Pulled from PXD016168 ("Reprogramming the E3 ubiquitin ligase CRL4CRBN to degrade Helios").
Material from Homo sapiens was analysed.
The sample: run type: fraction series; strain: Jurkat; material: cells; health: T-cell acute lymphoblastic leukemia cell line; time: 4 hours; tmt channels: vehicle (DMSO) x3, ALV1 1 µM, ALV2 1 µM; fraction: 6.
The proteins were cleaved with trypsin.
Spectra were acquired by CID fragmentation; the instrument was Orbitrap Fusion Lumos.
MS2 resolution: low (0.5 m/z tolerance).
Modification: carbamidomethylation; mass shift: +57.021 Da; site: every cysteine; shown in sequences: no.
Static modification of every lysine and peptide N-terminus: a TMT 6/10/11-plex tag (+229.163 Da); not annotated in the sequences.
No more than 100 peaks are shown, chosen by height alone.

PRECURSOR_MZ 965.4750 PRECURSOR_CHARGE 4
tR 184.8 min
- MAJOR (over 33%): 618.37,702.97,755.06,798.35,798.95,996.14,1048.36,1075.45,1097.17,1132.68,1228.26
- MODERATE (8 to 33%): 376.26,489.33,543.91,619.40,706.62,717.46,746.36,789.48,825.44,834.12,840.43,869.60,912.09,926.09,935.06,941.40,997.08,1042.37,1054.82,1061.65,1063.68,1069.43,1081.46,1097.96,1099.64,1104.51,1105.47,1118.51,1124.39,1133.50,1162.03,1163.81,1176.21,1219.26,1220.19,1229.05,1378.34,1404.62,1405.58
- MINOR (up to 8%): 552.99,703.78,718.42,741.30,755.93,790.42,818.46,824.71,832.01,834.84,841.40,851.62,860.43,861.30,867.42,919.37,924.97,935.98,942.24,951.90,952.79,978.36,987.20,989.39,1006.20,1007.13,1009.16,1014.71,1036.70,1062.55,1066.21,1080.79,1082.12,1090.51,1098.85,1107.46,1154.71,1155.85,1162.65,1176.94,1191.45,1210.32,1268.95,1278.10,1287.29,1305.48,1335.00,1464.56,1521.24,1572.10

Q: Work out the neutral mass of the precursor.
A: Take the m/z, subtract 1.00728, multiply what remains by 4, and you get 3857.871 Da.

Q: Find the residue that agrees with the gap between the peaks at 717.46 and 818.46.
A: The peaks are 101.00 apart, matching threonine (T) with residue mass 101.05.

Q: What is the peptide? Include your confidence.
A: CFGFVTYSNVEEADAAMAASPHAVDGNTVELK [99%]

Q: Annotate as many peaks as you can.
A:
* 376.26 = y1
* 489.33 = y2
* 618.37 = y3
* 717.46 = y4
* 818.46 = y5
* 706.62 = y11++
* 755.06 = y12++
* 798.35 = y13++
* 834.12 = y14++
* 869.60 = y15++
* 935.06 = y16++
* 1006.20 = y18++
* 1063.68 = y19++
* 1163.81 = y21++
* 1228.26 = y22++
* 741.30 = b4
* 840.43 = b5
* 941.40 = b6
* 1191.45 = b8
* 1305.48 = b9
* 1404.62 = b10
* 702.97 = b10++
* 996.14 = b16++
* 1061.65 = b17++
* 1097.17 = b18++
* 1132.68 = b19++
* 1176.21 = b20++
* 1521.24 = b27++
* 926.09 = y16-H2O++
* 1219.26 = y22-H2O++
* 1104.51 = b7 or y8
* 1378.34 = y25++ or b24++
* 619.40 = y3 isotope
* 718.42 = y4 isotope
* 841.40 = b5 isotope
* 942.24 = b6 isotope
* 1405.58 = b10 isotope

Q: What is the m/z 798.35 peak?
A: The peak at m/z 798.35 is assigned to y13++, which represents the last 13 residues (SPHAVDGNTVELK), charge 2+.

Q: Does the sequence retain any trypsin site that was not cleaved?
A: It has none.